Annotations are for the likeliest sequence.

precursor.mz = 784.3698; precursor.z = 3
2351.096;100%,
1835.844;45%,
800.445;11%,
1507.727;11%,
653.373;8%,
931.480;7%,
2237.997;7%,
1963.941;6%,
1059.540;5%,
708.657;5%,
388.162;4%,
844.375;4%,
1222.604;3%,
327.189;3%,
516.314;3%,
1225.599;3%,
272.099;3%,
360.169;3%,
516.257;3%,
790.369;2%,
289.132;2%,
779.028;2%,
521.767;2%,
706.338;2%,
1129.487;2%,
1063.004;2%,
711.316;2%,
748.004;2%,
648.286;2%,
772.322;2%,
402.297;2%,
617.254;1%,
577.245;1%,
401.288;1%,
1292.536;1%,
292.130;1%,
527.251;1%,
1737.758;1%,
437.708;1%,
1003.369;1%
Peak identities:
289.13,internal-C(cam)K
292.13,internal-YQ
327.19,y5++
360.17,a3
388.16,b3
401.29,y3
516.26,b4
516.31,y4
521.77,y8-NH3++
577.25,internal-PGMYQ
653.37,y5
708.66,y17+++
800.45,y6
844.38,b7
931.48,y7
1059.54,y8
1129.49,b10
1222.60,y9
1292.54,b11
1507.73,y12
1835.84,y15
1963.94,y16
2238.00,y18
2351.10,precursor
Possible sequences:
* LNC(cam)KPC(cam)APGMYQMFHDLLR 0.99
Elemental formula: C102H159N29O27S4 | Calculated monoisotopic mass: 2350.0843 Da | Intensity explained: 89% | Cleavages seen: 12 of 18 | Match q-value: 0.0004 | Precursor neutral mass: 2350.088 Da | Stretches of unproven order: P5-A7, P8-M10, L17-R19

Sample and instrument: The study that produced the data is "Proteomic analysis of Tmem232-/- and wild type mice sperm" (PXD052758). The sample was obtained from Mus musculus. Conditions of this sample: material: sperm from caudal epididymis; time: 8 weeks old; multiplexed genotypes: Tmem232 knockout and wild type. The protease here was trypsin. Instrument of acquisition: timsTOF Pro. The software merged each recognised isotope cluster into one peak at charge 1.